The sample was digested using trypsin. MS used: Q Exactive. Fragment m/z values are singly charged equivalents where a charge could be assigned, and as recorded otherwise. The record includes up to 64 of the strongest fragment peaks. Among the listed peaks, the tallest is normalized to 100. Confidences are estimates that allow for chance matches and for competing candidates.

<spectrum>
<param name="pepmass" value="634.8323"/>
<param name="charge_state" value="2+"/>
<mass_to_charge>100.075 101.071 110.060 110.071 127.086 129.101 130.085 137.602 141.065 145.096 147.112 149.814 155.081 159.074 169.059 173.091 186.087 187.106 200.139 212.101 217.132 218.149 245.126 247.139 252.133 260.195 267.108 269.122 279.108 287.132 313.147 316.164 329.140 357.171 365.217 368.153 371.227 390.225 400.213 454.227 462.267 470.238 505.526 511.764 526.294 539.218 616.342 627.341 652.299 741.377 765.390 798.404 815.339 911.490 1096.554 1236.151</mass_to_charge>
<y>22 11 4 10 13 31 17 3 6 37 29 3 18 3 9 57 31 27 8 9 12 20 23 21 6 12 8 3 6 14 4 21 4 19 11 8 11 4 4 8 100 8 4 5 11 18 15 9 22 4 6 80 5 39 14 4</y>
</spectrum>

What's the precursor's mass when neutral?
1267.650 Da; that is (m/z − 1.00728) times 2.

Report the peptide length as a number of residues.
Length: 12 residues.

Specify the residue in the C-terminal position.
That is lysine (K).

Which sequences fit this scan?
ATGQLGNTHEIK 99%

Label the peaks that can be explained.
147.112 y(1) +K | 260.195 y(2) +I | 526.294 y(4) +HE | 627.341 y(5) +T | 741.377 y(6) +N | 798.404 y(7) +G | 911.490 y(8) +L | 173.091 b(2) +AT | 129.101 y(1)-H2O | 130.085 y(1)-NH3 | 371.227 y(3)-H2O | 511.764 y(9)-NH3^2+ | 155.081 b(2)-H2O | 212.101 b(3)-H2O | 454.227 b(5)-NH3 | 145.096 a(2) | 141.065 int TG-H2O | 159.074 int TG | 186.087 int GQ | 267.108 int HE | 269.122 int TGQ-H2O | 287.132 int TGQ | 368.153 int THE | 400.213 int TGQL | 101.071 imm. Q | 110.071 imm. H